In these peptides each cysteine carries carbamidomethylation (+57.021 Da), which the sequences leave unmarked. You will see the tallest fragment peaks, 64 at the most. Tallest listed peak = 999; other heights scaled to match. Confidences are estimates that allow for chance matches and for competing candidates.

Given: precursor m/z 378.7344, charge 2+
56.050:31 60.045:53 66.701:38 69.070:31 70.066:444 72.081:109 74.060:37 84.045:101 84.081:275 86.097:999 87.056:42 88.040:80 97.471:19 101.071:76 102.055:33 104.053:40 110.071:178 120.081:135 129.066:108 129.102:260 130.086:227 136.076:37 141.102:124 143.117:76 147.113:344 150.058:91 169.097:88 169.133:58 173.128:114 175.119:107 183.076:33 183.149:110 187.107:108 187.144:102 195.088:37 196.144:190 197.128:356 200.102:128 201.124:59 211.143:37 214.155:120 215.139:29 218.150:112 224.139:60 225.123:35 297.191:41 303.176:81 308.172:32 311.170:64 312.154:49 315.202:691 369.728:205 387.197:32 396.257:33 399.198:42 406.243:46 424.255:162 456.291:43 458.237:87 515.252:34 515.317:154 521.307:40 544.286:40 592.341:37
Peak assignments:
147.11	y1 +K
218.15	y2 +A
315.20	y3 +P
515.32	y5 +SL
129.10	y1-H2O
130.09	y1-NH3
201.12	y2-NH3
297.19	y3-H2O
224.14	b2-H2O
225.12	b2-NH3
311.17	b3-H2O
312.15	b3-NH3
424.26	b4-H2O
521.31	b5-H2O
592.34	b6-H2O
101.07	a1
214.16	a2
369.73	p-H2O²⁺
141.10	PA-CO internal
169.10	PA internal
183.15	LP-CO internal
211.14	LP internal
60.05	imm S
70.07	imm P
84.05	imm Q-NH3
84.08	imm K-NH3
86.10	imm L/I
Best candidate: QISLPAK
Reliability: 0.95
Elemental formula: C34H61N9O10
Theoretical neutral mass: 755.4541 Da
Precursor error: +0.1 ppm
Bonds covered: 4 of 6
From protein: Mitochondrial glutamate carrier 1 (Slc25a22, Q9D6M3)
Position in protein: 5-11
Protein's organism: Mus musculus
Measured neutral mass: 755.454 Da
Residues whose order the peaks leave open: Q1-I2, S3-L4

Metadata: The sample is from Mus musculus. Sample details: genotype: wild type. The digesting enzyme was trypsin. Peptides were fragmented with HCD and the spectra were recorded on Q Exactive Plus.